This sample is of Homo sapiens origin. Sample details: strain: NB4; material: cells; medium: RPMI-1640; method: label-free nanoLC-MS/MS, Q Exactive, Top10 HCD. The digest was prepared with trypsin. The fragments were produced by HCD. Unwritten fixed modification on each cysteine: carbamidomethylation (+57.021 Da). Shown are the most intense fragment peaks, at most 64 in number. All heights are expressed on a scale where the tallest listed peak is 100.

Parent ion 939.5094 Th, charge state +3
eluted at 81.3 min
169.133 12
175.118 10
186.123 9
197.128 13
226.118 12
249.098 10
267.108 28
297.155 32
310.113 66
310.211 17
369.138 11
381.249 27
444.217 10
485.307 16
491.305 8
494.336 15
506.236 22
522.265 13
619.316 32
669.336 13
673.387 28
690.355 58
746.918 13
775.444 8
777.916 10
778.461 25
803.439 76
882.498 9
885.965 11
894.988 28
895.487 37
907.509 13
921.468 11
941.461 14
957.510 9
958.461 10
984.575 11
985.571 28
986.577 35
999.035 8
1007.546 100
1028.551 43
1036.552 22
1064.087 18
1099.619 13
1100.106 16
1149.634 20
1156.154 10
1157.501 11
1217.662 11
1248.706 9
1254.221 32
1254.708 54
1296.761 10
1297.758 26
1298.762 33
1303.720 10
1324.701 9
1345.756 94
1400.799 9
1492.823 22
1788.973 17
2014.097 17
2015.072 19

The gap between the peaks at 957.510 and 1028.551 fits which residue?
The gap equals 71.041 and corresponds to alanine (A), which has a residue mass of 71.037.

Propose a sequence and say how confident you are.
[Carbamyl]-EHPVLALPGAPAQFPVLEEHRPLQK, 0.99

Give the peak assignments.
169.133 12 PV-CO internal
175.118 10 none
186.123 9 none
197.128 13 PV internal
226.118 12 PGA internal
249.098 10 EH-H2O internal
267.108 28 EH internal
297.155 32 PAQ internal
310.113 66 b2
310.211 17 PVL internal
369.138 11 none
381.249 27 PVLA internal
444.217 10 none
485.307 16 y4
491.305 8 none
494.336 15 PVLAL internal
506.236 22 b4
522.265 13 PGAPAQ internal
619.316 32 b5
669.336 13 none
673.387 28 y11++
690.355 58 b6
746.918 13 y12++
775.444 8 a7
777.916 10 none
778.461 25 y6
803.439 76 b7
882.498 9 none
885.965 11 none
894.988 28 y15++
895.487 37 y15++ isotope
907.509 13 y7
921.468 11 none
941.461 14 none
957.510 9 b9
958.461 10 none
984.575 11 none
985.571 28 none
986.577 35 none
999.035 8 y18-NH3++
1007.546 100 y18++
1028.551 43 b10
1036.552 22 y8
1064.087 18 y19++
1099.619 13 none
1100.106 16 none
1149.634 20 y9
1156.154 10 y21++
1157.501 11 none
1217.662 11 none
1248.706 9 y10
1254.221 32 none
1254.708 54 none
1296.761 10 none
1297.758 26 none
1298.762 33 none
1303.720 10 none
1324.701 9 b13
1345.756 94 y11
1400.799 9 none
1492.823 22 y12
1788.973 17 y15
2014.097 17 y18
2015.072 19 none

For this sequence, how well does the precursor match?
Error in ppm: -2.5 (calculated m/z 939.5117).